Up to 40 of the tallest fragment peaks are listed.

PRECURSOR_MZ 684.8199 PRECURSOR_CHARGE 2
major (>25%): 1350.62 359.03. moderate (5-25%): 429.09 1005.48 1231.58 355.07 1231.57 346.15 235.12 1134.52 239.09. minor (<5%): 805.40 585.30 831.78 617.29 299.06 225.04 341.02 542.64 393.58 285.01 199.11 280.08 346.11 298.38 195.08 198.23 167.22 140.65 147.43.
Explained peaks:
- b2, 235.12
- b3-18, 346.15
- y7, 805.40
- y9, 1005.48
- y10, 1134.52
- y11, 1231.58
Likeliest peptide: HPEAEMAQNSVR
Est. probability: 0.90
Modified residues: none; Precursor mass error: +0.0 ppm; Matched intensity: 26%; From protein: Junction plakoglobin (JUP, P14923); Species: Homo sapiens; Observed mass: 1367.625 Da; Order taken from the database: A4-E5, M6-R12

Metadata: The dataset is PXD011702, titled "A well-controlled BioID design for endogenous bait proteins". Species sampled: Homo sapiens. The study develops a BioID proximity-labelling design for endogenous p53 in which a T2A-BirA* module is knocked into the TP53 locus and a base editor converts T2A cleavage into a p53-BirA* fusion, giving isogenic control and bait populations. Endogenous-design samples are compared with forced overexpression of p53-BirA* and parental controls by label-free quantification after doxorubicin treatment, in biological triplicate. Conditions of this sample: strain: HCT116; material: cells; treatment: doxorubicin and biotin; dose: doxorubicin 1 µM; biotin 50 µM; time: 24 h; medium: McCoy's 5A with dialyzed FBS; extract: streptavidin enrichment of biotinylated proteins. Protease for the digest: trypsin. The spectra were recorded on Q Exactive. Fragment m/z values are singly charged equivalents where a charge could be assigned, and as recorded otherwise.